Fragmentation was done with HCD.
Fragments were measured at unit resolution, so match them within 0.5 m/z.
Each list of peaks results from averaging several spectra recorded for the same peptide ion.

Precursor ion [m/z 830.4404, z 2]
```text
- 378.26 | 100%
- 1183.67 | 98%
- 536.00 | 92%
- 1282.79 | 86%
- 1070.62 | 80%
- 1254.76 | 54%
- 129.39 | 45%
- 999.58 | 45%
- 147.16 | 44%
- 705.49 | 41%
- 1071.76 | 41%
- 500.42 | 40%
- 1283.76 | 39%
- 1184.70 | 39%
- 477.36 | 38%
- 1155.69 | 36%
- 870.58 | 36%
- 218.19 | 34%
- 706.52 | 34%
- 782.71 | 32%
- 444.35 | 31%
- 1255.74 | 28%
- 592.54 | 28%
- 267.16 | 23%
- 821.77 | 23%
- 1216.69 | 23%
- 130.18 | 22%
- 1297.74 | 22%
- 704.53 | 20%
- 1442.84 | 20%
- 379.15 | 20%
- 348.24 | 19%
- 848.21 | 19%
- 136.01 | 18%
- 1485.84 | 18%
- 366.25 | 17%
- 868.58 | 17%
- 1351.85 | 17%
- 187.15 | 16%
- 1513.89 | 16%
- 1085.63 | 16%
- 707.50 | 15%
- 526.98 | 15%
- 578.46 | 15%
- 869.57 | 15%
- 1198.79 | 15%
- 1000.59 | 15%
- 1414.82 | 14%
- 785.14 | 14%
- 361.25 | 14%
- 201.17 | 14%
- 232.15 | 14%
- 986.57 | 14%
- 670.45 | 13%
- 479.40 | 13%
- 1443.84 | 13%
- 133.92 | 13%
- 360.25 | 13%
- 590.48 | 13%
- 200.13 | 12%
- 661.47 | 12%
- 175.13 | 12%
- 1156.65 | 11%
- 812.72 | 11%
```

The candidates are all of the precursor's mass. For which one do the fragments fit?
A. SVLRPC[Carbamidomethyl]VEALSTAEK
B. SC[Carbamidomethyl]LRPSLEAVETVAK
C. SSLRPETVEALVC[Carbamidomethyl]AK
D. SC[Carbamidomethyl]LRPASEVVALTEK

C

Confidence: 99%
Peak assignments:
147.16: y(1) or a(2)
175.13: b(2)
200.13: y(2)-H2O
201.17: y(2)-NH3
218.19: y(2)
360.25: y(3)-H2O
361.25: y(3)-NH3
378.26: y(3)
379.15: y(3) 13C
444.35: b(4)
477.36: y(4)
500.42: b(9)²⁺
536.00: b(10)²⁺
590.48: y(5)
592.54: b(11)²⁺
661.47: y(6)
670.45: b(6)
821.77: prec-H2O²⁺
870.58: b(8)
999.58: b(9)
1000.59: b(9) 13C
1070.62: b(10)
1071.76: b(10) 13C
1183.67: b(11)
1184.70: b(11) 13C
1216.69: y(11)
1282.79: b(12)
1283.76: b(12) 13C
1414.82: a(13)
1442.84: b(13)
1443.84: b(13) 13C
1485.84: y(13)
1513.89: b(14)